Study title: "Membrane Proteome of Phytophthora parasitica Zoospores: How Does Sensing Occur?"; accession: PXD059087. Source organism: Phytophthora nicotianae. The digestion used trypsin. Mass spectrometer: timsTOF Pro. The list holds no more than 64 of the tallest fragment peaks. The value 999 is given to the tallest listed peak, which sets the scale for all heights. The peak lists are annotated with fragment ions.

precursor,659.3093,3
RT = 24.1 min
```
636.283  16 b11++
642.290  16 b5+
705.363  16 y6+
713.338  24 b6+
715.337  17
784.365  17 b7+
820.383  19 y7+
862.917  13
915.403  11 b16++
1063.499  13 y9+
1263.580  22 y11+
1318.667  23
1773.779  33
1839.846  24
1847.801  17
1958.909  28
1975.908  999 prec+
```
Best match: HDEFLAAEDKDWTVDGK
Certainty: good
Modifications: none | Chemical formula: C87H126N22O31 | Bond coverage: 7 of 16 | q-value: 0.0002